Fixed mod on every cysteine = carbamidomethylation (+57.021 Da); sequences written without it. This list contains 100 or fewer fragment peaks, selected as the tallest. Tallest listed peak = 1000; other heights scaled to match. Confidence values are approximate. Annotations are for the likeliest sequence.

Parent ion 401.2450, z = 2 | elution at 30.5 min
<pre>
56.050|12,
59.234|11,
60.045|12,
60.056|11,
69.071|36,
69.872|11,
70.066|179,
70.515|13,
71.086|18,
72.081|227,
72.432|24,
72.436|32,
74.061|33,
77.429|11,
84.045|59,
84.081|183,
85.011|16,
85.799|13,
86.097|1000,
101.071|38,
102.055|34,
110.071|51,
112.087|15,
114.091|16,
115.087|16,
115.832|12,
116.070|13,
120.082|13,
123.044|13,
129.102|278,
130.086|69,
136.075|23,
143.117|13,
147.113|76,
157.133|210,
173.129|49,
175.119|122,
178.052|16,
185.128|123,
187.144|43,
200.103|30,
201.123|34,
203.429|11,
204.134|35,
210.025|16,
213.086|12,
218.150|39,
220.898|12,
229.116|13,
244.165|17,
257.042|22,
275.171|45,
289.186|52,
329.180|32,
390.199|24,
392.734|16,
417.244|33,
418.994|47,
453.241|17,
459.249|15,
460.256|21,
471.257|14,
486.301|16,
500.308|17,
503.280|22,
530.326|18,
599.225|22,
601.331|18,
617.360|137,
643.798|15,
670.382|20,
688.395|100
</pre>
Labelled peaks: 86.097 [imm(L/I)], 129.102 [y1-H2O], 157.133 [a2], 84.081 [imm(K-NH3)], 617.360 [y6], 185.128 [b2], 688.395 [y7], 147.113 [y1], 130.086 [y1-NH3], 84.045 [imm(Q-NH3)], 289.186 [y3], 218.150 [y2], 101.071 [imm(Q)], 201.123 [y2-NH3], 417.244 [y4], 329.180 [internal SIQ], 200.103 [internal QA], 670.382 [y7-H2O], 530.326 [y5], 244.165 [a3], 392.734 [p-NH3^2], 60.045 [imm(S)]
Peptide candidates:
1) IASIQAAK	99%
Modifications: none
Formula: C35H64N10O11
Error: -0.2 ppm
Share of listed intensity explained: 63%

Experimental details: Origin (species): Drosophila melanogaster. Sample conditions: material: whole adult flies; extract: anti-GFP immunoprecipitate. The peptides come from proteins digested with trypsin. Mass spectrometer used: Q Exactive.